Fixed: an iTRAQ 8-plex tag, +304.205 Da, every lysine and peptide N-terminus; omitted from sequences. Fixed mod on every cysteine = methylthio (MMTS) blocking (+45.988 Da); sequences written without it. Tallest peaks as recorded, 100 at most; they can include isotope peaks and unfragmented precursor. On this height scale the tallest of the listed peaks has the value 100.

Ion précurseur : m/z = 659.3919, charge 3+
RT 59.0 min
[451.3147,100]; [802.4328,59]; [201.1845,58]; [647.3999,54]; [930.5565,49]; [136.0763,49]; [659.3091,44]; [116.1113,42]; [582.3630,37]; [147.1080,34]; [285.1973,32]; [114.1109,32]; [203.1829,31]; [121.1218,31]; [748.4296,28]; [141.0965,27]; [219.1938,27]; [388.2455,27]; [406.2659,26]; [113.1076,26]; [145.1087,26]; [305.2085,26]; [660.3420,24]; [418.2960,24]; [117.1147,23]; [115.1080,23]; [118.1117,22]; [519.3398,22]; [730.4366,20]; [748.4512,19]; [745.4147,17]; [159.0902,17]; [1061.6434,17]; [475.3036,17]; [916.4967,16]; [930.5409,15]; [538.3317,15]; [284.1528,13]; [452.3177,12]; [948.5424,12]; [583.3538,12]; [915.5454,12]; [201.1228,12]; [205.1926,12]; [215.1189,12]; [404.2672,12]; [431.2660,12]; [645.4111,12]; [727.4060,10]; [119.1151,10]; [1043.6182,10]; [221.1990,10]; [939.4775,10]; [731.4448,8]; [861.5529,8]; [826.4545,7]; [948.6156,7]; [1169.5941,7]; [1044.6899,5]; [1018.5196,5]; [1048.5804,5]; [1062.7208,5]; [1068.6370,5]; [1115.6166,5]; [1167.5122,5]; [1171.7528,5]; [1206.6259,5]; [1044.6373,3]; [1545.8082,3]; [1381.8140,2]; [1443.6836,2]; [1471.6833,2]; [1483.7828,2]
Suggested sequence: TLQTISLLGYMK [0.99]
PTMs: only the fixed ones
Elemental formula: C76[13C]14H154N20[15N]2O24S
Theoretical neutral mass: 1975.1637 Da
Matched intensity: 55%
Cleavages seen: 11 of 11
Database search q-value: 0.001
Protein match: SWI/SNF-related matrix-associated actin-dependent regulator of chromatin subfamily A member 5 (SMARCA5, O60264)
Position in protein: 212-223
Protein's organism: Homo sapiens
Assignments:
m/z 451.31: y1
m/z 582.36: y2
m/z 745.41: y3
m/z 802.43: y4
m/z 915.55: y5
m/z 1115.62: y7
m/z 406.27: b1
m/z 519.34: b2
m/z 647.40: b3
m/z 748.45: b4
m/z 948.54: b6
m/z 1061.64: b7
m/z 727.41: y3-H2O
m/z 730.44: b4-H2O
m/z 930.56: b6-H2O
m/z 1043.62: b7-H2O
m/z 1044.64: b7-NH3
m/z 201.12: int(IS)
m/z 136.08: Imm-Y
m/z 305.21: whole tag
m/z 113.11: tag reporter
m/z 114.11: tag reporter
m/z 115.11: tag reporter
m/z 116.11: tag reporter
m/z 117.11: tag reporter
m/z 118.11: tag reporter
m/z 119.12: tag reporter
m/z 121.12: tag reporter
m/z 452.32: y1 iso1
m/z 731.44: b4-H2O iso1

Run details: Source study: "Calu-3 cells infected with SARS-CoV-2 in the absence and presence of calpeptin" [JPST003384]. Sample origin: Homo sapiens. Proteins were proteolysed with trypsin. Acquisition was done on TripleTOF 5600.